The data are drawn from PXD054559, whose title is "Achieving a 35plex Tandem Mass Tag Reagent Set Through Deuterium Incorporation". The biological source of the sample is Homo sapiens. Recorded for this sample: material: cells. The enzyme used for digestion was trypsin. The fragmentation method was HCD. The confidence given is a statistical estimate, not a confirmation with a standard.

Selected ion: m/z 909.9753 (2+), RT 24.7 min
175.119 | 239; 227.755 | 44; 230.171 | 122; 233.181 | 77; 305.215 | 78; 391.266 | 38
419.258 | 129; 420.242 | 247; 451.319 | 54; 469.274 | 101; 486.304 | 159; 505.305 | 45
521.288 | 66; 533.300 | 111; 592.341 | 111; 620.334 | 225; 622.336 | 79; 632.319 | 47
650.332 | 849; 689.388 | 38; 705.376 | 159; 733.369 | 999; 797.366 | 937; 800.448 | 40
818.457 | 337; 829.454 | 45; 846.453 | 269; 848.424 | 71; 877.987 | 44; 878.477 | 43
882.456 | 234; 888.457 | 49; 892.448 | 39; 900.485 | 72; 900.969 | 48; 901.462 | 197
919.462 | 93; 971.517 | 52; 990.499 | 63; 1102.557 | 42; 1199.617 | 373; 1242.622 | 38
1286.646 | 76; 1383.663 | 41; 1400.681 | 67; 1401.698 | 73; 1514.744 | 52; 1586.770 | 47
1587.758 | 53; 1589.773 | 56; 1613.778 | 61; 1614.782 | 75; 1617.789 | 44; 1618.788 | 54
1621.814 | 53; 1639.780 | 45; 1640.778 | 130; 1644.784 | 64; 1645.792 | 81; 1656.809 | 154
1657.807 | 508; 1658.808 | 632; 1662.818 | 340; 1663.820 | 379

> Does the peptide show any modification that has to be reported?
Modified: yes (a TMTpro tag on the N-terminus).

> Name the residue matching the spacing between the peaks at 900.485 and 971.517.
That is a gap of 71.032, so it matches alanine (A) (residue mass 71.037).

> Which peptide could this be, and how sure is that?
1. (+304.21)-NNSPMAANQTPTLR [99%]

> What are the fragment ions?
175.119 is y1+, 305.215 is cleaved tag, 391.266 is a1+, 419.258 is b1+, 469.274 is y4-NH3+, 486.304 is y4+, 505.305 is a2+, 533.300 is b2+, 592.341 is a3+, 620.334 is b3+, 829.454 is y7+, 848.424 is b5+, 900.485 is y8+, 900.969 is prec-H2O++, 901.462 is prec-NH3++, 919.462 is b6+, 971.517 is y9+, 990.499 is b7+, 1102.557 is y10+, 1199.617 is y11+, 1286.646 is y12+, 1383.663 is y13-NH3+, 1400.681 is y13+

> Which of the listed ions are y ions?
y1, y4, y7, y8, y9, y10, y11, y12 and y13.

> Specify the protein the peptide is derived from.
Transformation/transcription domain-associated protein (TRRAP, Q9Y4A5), residues 2377 to 2390.